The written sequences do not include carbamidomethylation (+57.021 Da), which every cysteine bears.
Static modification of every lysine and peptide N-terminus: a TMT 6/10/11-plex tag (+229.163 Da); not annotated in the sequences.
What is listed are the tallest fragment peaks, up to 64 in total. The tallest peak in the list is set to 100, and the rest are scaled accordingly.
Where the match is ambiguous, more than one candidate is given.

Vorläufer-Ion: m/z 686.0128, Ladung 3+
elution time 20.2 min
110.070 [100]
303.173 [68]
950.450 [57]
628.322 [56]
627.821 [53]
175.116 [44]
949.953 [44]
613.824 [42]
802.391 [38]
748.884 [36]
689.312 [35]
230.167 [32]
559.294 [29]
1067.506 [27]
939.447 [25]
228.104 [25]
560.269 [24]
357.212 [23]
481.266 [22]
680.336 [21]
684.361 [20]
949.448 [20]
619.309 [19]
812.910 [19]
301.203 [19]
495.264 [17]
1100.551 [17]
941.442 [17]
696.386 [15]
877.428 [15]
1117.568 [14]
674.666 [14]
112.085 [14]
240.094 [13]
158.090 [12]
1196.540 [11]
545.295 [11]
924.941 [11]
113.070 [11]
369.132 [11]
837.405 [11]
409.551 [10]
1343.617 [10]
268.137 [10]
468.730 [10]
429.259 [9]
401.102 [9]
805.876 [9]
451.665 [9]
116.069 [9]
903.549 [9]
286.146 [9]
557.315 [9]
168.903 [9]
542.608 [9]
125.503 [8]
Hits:
1) AQQRFEQHLEQEQR, probability 99%
Mods: only the fixed ones
Elemental formula: C84[13C]4H139N28[15N]O28
Precursor error: -13.8 ppm
Explained intensity: 68%
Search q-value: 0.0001
Species: Mus musculus
Measured neutral mass: 2055.017 Da
Labelled peaks: 110.070 [imm H]; 112.085 [imm R-NH3]; 158.090 [y1-NH3+]; 175.116 [y1+]; 230.167 [intact tag]; 286.146 [y2-NH3+]; 301.203 [b1+]; 303.173 [y2+]; 357.212 [b4++]; 429.259 [b2+]; 495.264 [b6++]; 557.315 [b3+]; 559.294 [b7++]; 560.269 [y4+]; 619.309 [b8-NH3++]; 627.821 [b8++]; 628.322 [b8++ M+1]; 680.336 [p-NH3+++]; 684.361 [b9++]; 689.312 [y5+]; 696.386 [b4-NH3+]; 748.884 [b10++]; 802.391 [y6+]; 805.876 [y12-NH3++]; 812.910 [b11++]; 877.428 [b12++]; 939.447 [y7+]; 1067.506 [y8+]; 1100.551 [b7-NH3+]; 1117.568 [b7+]; 1196.540 [y9+]; 1343.617 [y10+]

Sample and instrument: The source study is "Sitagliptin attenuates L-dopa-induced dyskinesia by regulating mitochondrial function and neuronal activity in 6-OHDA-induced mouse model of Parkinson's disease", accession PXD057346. Derived from Mus musculus. Digestion enzyme: trypsin. Data were collected with HCD fragmentation on Orbitrap Exploris 240.